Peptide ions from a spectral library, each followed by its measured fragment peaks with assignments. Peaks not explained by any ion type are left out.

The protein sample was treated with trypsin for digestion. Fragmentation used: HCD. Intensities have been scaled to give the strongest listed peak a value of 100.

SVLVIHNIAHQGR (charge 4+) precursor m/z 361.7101
101.071 2 immonium Q
110.071 99 immonium H
112.087 4 immonium R-NH3
158.092 6 y1-NH3
159.113 100 a2
175.119 17 y1
185.165 38 VL-CO internal
187.107 9 b2
200.139 7 NI-CO internal
209.104 4 AH internal
213.159 11 VL internal
223.155 5 IH-CO internal
224.114 2 HN-CO internal
228.134 3 NI internal
232.140 7 y2
249.132 5 y4^2
251.150 17 IH internal
252.109 16 HN internal
266.124 4 HQ internal
311.497 6 y8^3
343.171 3 y3-NH3
350.218 3 VIH internal
365.193 8 IHN internal
398.213 3 y7^2
436.228 4 HNIA internal
458.231 3 y8-NH3^2
466.743 10 y8^2
480.232 3 y4-NH3
497.258 11 y4
551.267 2 y5-NH3
568.295 17 y5
681.379 13 y6
778.392 4 y7-NH3
795.421 23 y7
932.480 2 y8
Estimated confidence: 99%

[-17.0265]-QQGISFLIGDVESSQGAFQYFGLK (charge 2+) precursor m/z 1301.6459
183.112 5 IS-H2O internal
201.122 7 IS internal
205.097 4 FG internal
207.112 8 SF-CO internal
212.102 5 a2
229.118 6 VE internal
233.165 3 FL-CO internal
235.107 17 SF internal
240.098 26 b2
240.134 16 GIS-H2O internal
258.145 8 GIS internal
260.197 6 y2
261.159 5 FL internal
273.121 3 SQG internal
276.133 16 FQ internal
286.141 6 IGD internal
292.128 5 QY internal
297.119 45 b3
311.138 3 YF internal
317.218 24 y3
330.180 4 ISF-H2O internal
347.171 4 AFQ internal
348.192 10 ISF internal
368.160 11 YFG internal
382.208 100 a4
404.192 4 QGAF internal
410.203 94 b4
439.198 6 FQY internal
464.286 25 y4
479.226 54 b5-H2O
497.235 23 b5
626.293 33 b6-H2O
644.304 11 b6
738.384 6 y6-NH3
755.405 8 y6
757.388 10 b7
902.476 11 y7
973.505 5 y8
1030.532 10 y9
1245.629 7 y11
1332.647 5 y12
1461.699 5 y13
1715.775 3 y16-NH3
1732.799 9 y16
Estimated confidence: 99%

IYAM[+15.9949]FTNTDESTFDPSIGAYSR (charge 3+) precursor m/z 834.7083
173.129 10 SI-CO internal
175.119 31 y1
183.112 8 SI-H2O internal
185.092 15 PS internal
189.087 5 ST internal
199.071 6 TD-H2O internal
201.123 7 SI internal
213.087 4 DP internal
216.097 7 TN internal
217.081 6 TD internal
219.079 10 AM[+15.9949] internal
221.129 11 FT-CO internal
242.149 10 IGA internal
245.077 6 DE internal
245.124 7 y2-NH3
249.124 6 FT internal
249.160 21 a2
251.103 4 YS internal
262.150 7 y2
263.102 6 FD internal
277.154 16 b2
348.191 14 b3
425.214 5 y3
425.727 5 y8^2
495.231 6 b4
496.250 4 y4
553.273 30 y5
666.357 11 y6
753.388 17 y7
832.428 9 y8-H2O
850.441 100 y8
965.472 11 y9
1112.542 4 y10
Estimated confidence: 99%

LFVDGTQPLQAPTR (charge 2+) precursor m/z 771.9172
112.087 7 immonium R-NH3
120.081 100 immonium F
158.092 12 y1-NH3
171.113 6 PT-CO internal
175.119 37 y1
181.097 8 PT-H2O internal
183.149 7 PL-CO internal
199.107 7 PT internal
211.144 6 PL internal
226.119 5 QP internal
233.165 67 a2
242.150 6 LQ internal
259.139 5 y2-NH3
261.160 30 b2
313.187 6 LQA internal
339.203 15 QPL internal
356.192 15 y3-NH3
373.220 16 y3
410.239 6 PLQA internal
444.257 14 y4
572.312 6 y5
782.451 45 y7
893.478 6 y8-NH3
1068.576 15 y10
1183.608 12 y11
Estimated confidence: 99%

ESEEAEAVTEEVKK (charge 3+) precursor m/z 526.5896
129.102 100 y1-H2O
130.086 21 y1-NH3
147.113 31 y1
189.087 26 a2
199.071 40 b2-H2O
217.082 19 b2
257.197 11 y2-H2O
272.124 23 AEA internal
275.208 41 y2
312.119 35 EEA-H2O internal
328.114 16 b3-H2O
330.130 11 EEA internal
346.125 8 b3
360.140 42 TEE internal
367.208 8 y6^2
374.276 17 y3
457.156 7 b4-H2O
459.211 19 VTEE internal
503.319 17 y4
632.362 18 y5
733.409 72 y6
832.476 21 y7
903.516 23 y8
Estimated confidence: 99%

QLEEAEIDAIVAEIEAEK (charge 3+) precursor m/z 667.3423
143.118 40 VA-CO internal
147.113 83 y1
171.113 42 VA internal
173.092 27 EA-CO internal
183.076 18 EA-H2O internal
185.165 50 IV-CO internal
201.087 100 EA internal
201.123 44 ID-CO internal
213.159 43 IV internal
214.154 26 a2
215.139 37 LE-CO internal
225.123 39 b2-NH3
229.118 65 ID internal
241.081 26 EE-H2O internal
242.150 30 b2
243.134 52 LE internal
258.144 44 y2-H2O
259.091 33 EE internal
276.155 33 y2
300.155 57 IDA internal
312.119 32 EEA-H2O internal
314.170 48 AEI internal
330.129 39 EEA internal
347.192 72 y3
353.182 23 b3-H2O
354.167 36 b3-NH3
372.179 19 LEE internal
443.213 37 LEEA internal
458.227 30 y4-H2O
476.234 49 y4
482.222 19 b4-H2O
483.208 27 b4-NH3
500.235 31 b4
554.248 29 b5-NH3
571.271 26 b5
589.319 50 y5
682.303 30 b6-H2O
683.292 22 b6-NH3
700.316 56 b6
718.360 41 y6
789.397 92 y7
888.466 74 y8
910.413 24 b8-H2O
928.426 26 b8
999.463 22 b9
Estimated confidence: 99%